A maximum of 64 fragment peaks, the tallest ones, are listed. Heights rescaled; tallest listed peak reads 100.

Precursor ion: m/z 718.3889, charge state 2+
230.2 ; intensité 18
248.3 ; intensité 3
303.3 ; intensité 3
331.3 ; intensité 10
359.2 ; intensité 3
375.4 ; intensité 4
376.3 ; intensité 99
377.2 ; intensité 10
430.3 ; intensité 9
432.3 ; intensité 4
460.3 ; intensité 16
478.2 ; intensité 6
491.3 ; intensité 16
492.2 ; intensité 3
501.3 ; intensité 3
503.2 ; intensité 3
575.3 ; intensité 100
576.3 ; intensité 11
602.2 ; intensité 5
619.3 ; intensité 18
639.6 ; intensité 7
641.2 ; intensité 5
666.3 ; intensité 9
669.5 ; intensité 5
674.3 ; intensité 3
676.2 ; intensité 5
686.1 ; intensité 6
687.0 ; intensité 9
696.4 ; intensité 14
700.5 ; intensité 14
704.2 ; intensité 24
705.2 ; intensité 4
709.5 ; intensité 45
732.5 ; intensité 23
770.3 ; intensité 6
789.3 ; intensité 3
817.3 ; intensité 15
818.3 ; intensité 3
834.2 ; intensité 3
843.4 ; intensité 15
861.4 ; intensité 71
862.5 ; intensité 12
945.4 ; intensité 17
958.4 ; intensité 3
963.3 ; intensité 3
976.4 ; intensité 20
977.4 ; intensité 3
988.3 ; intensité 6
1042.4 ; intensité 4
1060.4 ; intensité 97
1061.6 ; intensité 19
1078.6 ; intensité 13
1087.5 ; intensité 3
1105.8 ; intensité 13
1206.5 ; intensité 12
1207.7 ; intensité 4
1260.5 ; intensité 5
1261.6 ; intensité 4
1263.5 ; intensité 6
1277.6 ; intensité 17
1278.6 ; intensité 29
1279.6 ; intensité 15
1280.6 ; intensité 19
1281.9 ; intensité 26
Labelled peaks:
303.3,a1
331.3,b1
359.2,y1-NH3
376.3,y1
377.2,y1 iso1
432.3,a2
460.3,b2
491.3,y2
492.2,y2 iso1
575.3,b3
576.3,b3 iso1
602.2,y3-NH3
619.3,y3
676.2,a4
704.2,b4
705.2,b4 iso1
709.5,p-H2O(2+)
732.5,y4
789.3,a5
817.3,b5
818.3,b5 iso1
843.4,y5-H2O
861.4,y5
862.5,y5 iso1
945.4,b6
958.4,y6-H2O
976.4,y6
977.4,y6 iso1
1042.4,b7-H2O
1060.4,b7
1061.6,b7 iso1
1087.5,y7-H2O
1105.8,y7
Match: (tmt)-TEDELQDK(tmt)
Match probability: 99%
Mods: a TMT 6/10/11-plex tag on the N-terminus and a TMT 6/10/11-plex tag on K8
Molecular formula: C55[13C]8H104N12[15N]2O23
Monoisotopic mass: 1434.7608 Da
Error: +1.7 ppm
Matched intensity: 71%
Cleavages seen: 7 of 7
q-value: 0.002
Precursor neutral mass: 1434.763 Da
Cleavage: one end was not made by the enzyme

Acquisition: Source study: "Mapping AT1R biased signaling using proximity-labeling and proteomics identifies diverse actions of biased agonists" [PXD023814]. Biological source: Homo sapiens. Sample conditions: material: cells (streptavidin-enriched proximity-labeled proteins); genotype: doxycycline-inducible AT1R-APEX overexpression; extract: biotin-streptavidin enrichment; method: TMT multiplexed labeling, Orbitrap. Cleaved with trypsin. The fragmentation method was CID. Expect fragment mass errors of up to 0.5 m/z.